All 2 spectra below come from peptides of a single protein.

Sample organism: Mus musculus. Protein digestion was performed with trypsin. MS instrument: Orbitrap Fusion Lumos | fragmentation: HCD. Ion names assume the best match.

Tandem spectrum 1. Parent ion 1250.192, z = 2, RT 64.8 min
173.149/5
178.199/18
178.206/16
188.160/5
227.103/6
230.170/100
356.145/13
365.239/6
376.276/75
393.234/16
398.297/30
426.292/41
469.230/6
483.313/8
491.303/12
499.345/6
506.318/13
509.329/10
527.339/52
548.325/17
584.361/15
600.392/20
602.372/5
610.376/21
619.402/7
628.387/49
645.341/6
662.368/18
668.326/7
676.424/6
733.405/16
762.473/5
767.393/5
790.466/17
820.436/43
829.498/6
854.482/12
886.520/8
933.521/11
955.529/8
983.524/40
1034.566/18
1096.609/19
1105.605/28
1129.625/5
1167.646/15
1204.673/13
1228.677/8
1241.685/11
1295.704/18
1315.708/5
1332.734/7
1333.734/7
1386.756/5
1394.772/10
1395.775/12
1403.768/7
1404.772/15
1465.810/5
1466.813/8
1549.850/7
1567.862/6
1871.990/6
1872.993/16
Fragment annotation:
m/z 376.276: y1
m/z 491.303: y2
m/z 548.325: y3
m/z 662.368: y4
m/z 733.405: y5
m/z 820.436: y6
m/z 933.521: y7
m/z 1034.566: y8
m/z 1105.605: y9
m/z 1204.673: y10
m/z 1332.734: y11
m/z 1403.768: y12
m/z 1871.990: y16
m/z 426.292: b2
m/z 527.339: b3
m/z 628.387: b4
m/z 854.482: b6
m/z 983.524: b7
m/z 1096.609: b8
m/z 1167.646: b9
m/z 1295.704: b10
m/z 1394.772: b11
m/z 1465.810: b12
m/z 645.341: y4-NH3
m/z 1315.708: y11-NH3
m/z 509.329: b3-H2O
m/z 610.376: b4-H2O
m/z 398.297: a2
m/z 499.345: a3
m/z 600.392: a4
m/z 955.529: a7
m/z 1241.685: precursor-NH3^2
m/z 227.103: internal PE
m/z 356.145: internal PEE
m/z 469.230: internal PEEI
m/z 668.326: internal PEEIAQ
m/z 230.170: cleaved tag
m/z 1333.734: y11 M+1
m/z 1395.775: b11 M+1
m/z 1466.813: b12 M+1
Match: (tmt)-PVTTPEEIAQVATISANGDK(tmt) (high, 99%)

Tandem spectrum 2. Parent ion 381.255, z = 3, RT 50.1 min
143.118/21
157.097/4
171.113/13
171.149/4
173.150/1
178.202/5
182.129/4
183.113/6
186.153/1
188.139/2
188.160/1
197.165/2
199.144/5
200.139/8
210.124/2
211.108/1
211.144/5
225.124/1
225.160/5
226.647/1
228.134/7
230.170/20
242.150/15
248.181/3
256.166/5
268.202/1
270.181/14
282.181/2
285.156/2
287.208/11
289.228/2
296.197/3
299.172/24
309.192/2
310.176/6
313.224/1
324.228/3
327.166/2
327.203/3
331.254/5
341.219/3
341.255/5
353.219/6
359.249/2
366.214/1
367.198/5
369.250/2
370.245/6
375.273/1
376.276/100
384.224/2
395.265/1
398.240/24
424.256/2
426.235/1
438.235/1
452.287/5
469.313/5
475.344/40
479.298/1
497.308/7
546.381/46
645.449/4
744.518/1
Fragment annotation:
m/z 376.276: y1
m/z 475.344: y2
m/z 546.381: y3
m/z 645.449: y4
m/z 744.518: y5
m/z 157.097: b2
m/z 270.181: b3
m/z 398.240: b4
m/z 497.308: b5
m/z 359.249: y1-NH3
m/z 479.298: b5-H2O
m/z 370.245: a4
m/z 469.313: a5
m/z 143.118: internal GL-CO
m/z 171.113: internal GL
m/z 171.149: internal VV-CO
m/z 199.144: internal VV
m/z 200.139: internal QV-CO
m/z 228.134: internal QV
m/z 242.150: internal LQ
m/z 299.172: internal GLQ
m/z 327.203: internal QVV
m/z 341.219: internal LQV
m/z 369.250: internal VVAV
m/z 230.170: cleaved tag
Match: VGLQVVAVK(tmt) (high, 99%)

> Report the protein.
60 kDa heat shock protein, mitochondrial (Hspd1, P63038).

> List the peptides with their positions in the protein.
PVTTPEEIAQVATISANGDK (161-180), VGLQVVAVK (293-301).

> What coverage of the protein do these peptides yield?
Of 573 residues, they cover 29 (5%).